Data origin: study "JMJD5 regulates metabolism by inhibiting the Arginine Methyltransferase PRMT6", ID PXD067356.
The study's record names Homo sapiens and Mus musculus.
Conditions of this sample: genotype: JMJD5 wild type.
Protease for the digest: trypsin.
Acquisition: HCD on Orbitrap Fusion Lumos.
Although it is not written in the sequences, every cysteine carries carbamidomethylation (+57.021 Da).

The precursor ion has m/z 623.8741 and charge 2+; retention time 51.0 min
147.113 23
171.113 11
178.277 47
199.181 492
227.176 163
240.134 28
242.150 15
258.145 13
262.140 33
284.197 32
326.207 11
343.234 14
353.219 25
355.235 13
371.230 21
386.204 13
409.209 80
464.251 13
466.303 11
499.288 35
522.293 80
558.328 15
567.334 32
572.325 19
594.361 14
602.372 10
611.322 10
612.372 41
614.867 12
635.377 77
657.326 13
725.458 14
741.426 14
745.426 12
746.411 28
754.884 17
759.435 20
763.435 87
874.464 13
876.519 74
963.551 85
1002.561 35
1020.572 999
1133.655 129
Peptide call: LLGSLQLLFDK
Match confidence: 0.99
Lower-ranked matches: none close
Modifications: none | Elemental formula: C59H99N13O16 | Calculated monoisotopic mass: 1245.7333 Da | Mass error: +0.3 ppm | Bond coverage: 10 of 10 | Protein: E3 ubiquitin-protein ligase TRIM8 (TRIM8, Q9BZR9) | Residues: 282-292 | Organism: Homo sapiens
Peaks accounted for: [(147.113, "y1"), (262.140, "y2"), (409.209, "y3"), (522.293, "y4"), (635.377, "y5"), (763.435, "y6"), (876.519, "y7"), (963.551, "y8"), (1020.572, "y9"), (1133.655, "y10"), (567.334, "y10^2"), (227.176, "b2"), (284.197, "b3"), (371.230, "b4"), (612.372, "b6"), (725.458, "b7"), (745.426, "y6-H2O"), (746.411, "y6-NH3"), (1002.561, "y9-H2O"), (558.328, "y10-H2O^2"), (353.219, "b4-H2O"), (466.303, "b5-H2O"), (594.361, "b6-H2O"), (199.181, "a2"), (343.234, "a4"), (614.867, "prec-H2O^2"), (171.113, "internal-LG"), (240.134, "internal-LGS-H2O"), (242.150, "internal-LQ"), (258.145, "internal-LGS"), (355.235, "internal-LQL"), (386.204, "internal-GSLQ")]